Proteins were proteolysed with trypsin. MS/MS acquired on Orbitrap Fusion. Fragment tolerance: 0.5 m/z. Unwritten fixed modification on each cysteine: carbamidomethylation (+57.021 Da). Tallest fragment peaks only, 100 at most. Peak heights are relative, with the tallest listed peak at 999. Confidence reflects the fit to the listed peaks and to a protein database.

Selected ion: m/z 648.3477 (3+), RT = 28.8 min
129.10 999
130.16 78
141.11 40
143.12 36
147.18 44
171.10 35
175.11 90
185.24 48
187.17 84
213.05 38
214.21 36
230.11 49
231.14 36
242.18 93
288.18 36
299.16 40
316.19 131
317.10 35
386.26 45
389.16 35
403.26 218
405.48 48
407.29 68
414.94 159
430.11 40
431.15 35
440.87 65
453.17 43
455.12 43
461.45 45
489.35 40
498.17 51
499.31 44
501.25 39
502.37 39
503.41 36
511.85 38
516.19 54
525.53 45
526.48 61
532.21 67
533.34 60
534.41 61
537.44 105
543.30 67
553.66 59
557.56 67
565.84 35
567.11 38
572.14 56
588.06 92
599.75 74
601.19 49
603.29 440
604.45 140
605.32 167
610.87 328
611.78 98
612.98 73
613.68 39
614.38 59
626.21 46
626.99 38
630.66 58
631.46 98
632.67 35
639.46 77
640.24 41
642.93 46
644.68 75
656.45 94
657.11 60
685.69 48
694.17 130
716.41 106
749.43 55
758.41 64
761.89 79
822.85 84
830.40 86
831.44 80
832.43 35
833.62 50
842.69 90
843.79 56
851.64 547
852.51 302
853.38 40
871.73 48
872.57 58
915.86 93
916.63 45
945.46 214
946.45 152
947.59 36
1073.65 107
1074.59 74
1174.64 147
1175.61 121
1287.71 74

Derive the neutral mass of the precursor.
1942.021 Da = 3 × (m/z − 1.00728).

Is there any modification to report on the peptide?
None to report.

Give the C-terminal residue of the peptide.
It is arginine (R).

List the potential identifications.
1. LKGEEVLTKDNIAEPMR	0.99

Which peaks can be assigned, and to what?
y1 = 175.11; y3 = 403.26; y4 = 532.21; y5 = 603.29; y6 = 716.41; y7 = 830.40; y8 = 945.46; y9 = 1073.65; y9^2 = 537.44; y10 = 1174.64; y10^2 = 588.06; y11 = 1287.71; y12^2 = 694.17; y13^2 = 758.41; y14^2 = 822.85; y15^2 = 851.64; y16^2 = 915.86; y16^3 = 610.87; b2 = 242.18; b3 = 299.16; b6 = 656.45; b11^2 = 614.38; y2-18 = 288.18; y15-18^2 = 842.69; y5+i = 604.45; y8+i = 946.45; y9+i = 1074.59; y10+i = 1175.61

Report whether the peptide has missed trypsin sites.
2 missed: after K2 and K9.